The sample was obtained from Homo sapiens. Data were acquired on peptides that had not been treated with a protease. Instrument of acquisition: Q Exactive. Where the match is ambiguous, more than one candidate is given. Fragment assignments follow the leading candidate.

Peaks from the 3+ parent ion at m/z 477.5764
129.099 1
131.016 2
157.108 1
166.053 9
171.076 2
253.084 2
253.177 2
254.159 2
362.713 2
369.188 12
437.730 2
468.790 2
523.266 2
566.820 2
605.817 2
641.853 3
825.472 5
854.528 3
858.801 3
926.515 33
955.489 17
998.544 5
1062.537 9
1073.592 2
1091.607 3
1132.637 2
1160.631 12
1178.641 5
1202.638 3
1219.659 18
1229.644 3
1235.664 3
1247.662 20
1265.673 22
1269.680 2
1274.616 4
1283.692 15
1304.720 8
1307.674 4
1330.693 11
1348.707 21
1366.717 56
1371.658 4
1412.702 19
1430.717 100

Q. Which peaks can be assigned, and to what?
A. 166.05 y1, 253.08 y2, 1062.54 y8, 1274.62 y10, 254.16 b2, 369.19 b3, 1091.61 b8, 1178.64 b9, 1265.67 b10, 998.54 y8-CH4SO, 1073.59 b8-H2O, 1160.63 b9-H2O, 1247.66 b10-H2O, 1430.72 precursor

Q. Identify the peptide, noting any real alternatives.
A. RPDFKRKYSSM[+15.9949], probability 0.99

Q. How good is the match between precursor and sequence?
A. Taking 477.5785 as the calculated m/z, the error equals -4.4 ppm.

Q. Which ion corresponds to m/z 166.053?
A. mz=166.053; ion=y1; description=the last residue (M), charge 1+

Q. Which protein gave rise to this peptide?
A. 1-acylglycerol-3-phosphate O-acyltransferase ABHD5 (ABHD5, Q8WTS1), residues 229 to 239.